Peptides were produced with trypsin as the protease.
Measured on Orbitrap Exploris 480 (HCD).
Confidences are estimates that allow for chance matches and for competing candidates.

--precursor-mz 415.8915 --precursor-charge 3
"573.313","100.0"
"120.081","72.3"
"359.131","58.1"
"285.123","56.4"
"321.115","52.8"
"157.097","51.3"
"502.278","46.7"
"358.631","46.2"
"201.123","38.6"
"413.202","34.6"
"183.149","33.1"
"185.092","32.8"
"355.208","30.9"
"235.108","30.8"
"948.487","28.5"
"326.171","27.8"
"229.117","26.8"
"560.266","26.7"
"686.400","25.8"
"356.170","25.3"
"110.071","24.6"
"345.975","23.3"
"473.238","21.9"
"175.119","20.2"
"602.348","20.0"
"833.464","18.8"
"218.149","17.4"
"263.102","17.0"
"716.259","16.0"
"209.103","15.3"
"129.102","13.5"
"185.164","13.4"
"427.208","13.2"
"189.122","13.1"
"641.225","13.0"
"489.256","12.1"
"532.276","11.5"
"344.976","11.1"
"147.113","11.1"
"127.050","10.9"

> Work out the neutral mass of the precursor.
The m/z less the proton mass (1.00728), all multiplied by 3, is 1244.653 Da.

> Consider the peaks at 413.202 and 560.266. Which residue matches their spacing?
Between the peaks lies a gap of 147.064, matching phenylalanine (F), for which the residue mass is 147.068.

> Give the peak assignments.
y1 147.113
y2 218.149
y3 355.208
y4 502.278
y5 573.313
y6 686.400
y7 833.464
y8 948.487
b2 185.092
b4 413.202
b5 560.266
y1-H2O 129.102
y2-NH3 201.123
a2 157.097
a5 532.276
HA internal 209.103
ID internal 229.117
DF-CO internal 235.108
DF internal 263.102
PID internal 326.171
AFH internal 356.170
AFHA internal 427.208
PIDF internal 473.238
imm. H 110.071
imm. F 120.081

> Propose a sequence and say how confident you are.
SPIDFLAFHAK
Confidence: firm, 99%

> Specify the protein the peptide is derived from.
Beta-xylosidase (xynB, Q1MAY1, Rhizobium johnstonii), residues 247 to 257; number of other genes with the same peptide: 12.

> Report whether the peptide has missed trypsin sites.
No.

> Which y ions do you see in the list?
y1, y2, y3, y4, y5, y6, y7 and y8.

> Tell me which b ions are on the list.
b2, b4 and b5.